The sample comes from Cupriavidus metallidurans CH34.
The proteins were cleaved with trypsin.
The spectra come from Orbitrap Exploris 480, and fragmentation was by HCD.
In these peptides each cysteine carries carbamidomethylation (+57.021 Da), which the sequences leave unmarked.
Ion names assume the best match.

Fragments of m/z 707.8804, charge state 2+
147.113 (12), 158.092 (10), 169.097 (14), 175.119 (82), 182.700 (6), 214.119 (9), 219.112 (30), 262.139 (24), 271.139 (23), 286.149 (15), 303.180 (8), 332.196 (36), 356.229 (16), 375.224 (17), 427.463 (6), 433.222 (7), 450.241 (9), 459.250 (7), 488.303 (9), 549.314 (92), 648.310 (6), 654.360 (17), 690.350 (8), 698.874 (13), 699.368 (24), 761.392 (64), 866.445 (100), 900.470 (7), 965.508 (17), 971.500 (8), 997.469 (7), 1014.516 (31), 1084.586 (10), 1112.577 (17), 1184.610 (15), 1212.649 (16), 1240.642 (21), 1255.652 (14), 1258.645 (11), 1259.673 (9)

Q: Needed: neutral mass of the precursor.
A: Multiplying (m/z − 1.00728) by 2 gives a neutral mass of 1413.746 Da.

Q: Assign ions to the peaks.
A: b(9) = 866.445, y(4) = 549.314, y(1) = 175.119, y(6) = 761.392, y(8)-17 = 1014.516, precursor-17(2+) = 699.368, b(4) = 271.139, b(12) = 1240.642, b(10) = 965.508, b(11) = 1112.577, b(7) = 654.360, a(12) = 1212.649, y(10)-17 = 1184.610, y(2)-17 = 286.149, y(11)-17 = 1255.652, precursor-18(2+) = 698.874, a(11) = 1084.586, y(1)-17 = 158.092, y(3) = 450.241, b(3) = 214.119, y(2) = 303.180, y(7)-17 = 900.470, y(3)-17 = 433.222, y(7)(2+) = 459.250

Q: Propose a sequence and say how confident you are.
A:
1) AAAGINRPDVFQR	very strong

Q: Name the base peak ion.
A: m/z 866.445 is assigned as b(9), that is, the first 9 residues (AAAGINRPD), charge 1+.

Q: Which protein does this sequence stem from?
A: Zinc-binding dehydrogenase superfamily (Quinone oxidoreductase, NADPH dependent) (Rmet_0924, Q1LPW6), residues 35 to 47.